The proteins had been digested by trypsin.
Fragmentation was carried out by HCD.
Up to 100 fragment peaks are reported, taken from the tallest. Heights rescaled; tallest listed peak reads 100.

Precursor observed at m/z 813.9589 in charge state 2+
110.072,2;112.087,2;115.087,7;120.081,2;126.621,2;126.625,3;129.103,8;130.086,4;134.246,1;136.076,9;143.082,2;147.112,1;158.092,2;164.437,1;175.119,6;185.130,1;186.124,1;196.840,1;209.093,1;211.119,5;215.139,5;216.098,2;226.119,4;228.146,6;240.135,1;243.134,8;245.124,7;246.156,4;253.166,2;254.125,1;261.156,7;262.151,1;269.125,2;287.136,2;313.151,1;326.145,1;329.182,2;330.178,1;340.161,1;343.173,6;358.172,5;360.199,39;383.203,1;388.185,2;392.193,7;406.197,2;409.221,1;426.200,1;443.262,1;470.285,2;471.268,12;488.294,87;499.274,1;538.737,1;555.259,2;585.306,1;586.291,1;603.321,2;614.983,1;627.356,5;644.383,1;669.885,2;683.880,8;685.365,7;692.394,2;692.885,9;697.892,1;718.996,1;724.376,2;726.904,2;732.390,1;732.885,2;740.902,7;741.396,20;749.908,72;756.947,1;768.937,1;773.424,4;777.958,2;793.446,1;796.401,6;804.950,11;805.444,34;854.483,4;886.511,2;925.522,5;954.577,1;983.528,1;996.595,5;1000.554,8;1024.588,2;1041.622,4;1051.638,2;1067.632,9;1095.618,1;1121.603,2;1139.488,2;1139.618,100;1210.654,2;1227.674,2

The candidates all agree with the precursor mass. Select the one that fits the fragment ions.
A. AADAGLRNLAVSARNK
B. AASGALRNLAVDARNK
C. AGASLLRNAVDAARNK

B
Matching the b and y ions to the spectrum gives 8 for A, 19 for B and 11 for C.

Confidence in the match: very strong
Peak labels: 147.112 y1 +K | 261.156 y2 +N | 488.294 y4 +AR | 603.321 y5 +D | 773.424 y7 +AV | 886.511 y8 +L | 1000.554 y9 +N | 143.082 b2 +AA | 287.136 b4 +SG | 358.172 b5 +A | 627.356 b7 +LR | 741.396 b8 +N | 854.483 b9 +L | 925.522 b10 +A | 1024.588 b11 +V | 1139.618 b12 +D | 1210.654 b13 +A | 683.880 b14 2+ +R | 740.902 b15 2+ +N | 129.103 y1-H2O | 130.086 y1-NH3 | 470.285 y4-H2O | 471.268 y4-NH3 | 585.306 y5-H2O | 586.291 y5-NH3 | 685.365 y6-NH3 | 983.528 y9-NH3 | 269.125 b4-H2O | 340.161 b5-H2O | 724.376 b8-NH3 | 1121.603 b12-H2O | 732.390 b15-NH3 2+ | 115.087 a2 | 330.178 a5 | 996.595 a11 | 804.950 precursor-H2O 2+ | 805.444 precursor-NH3 2+ | 185.130 internal-AL | 216.098 internal-ASG | 228.146 internal-AR | 329.182 internal-SGAL | 343.173 internal-DAR | 112.087 imm(R-NH3) | 732.885 b15-NH3 2+ iso1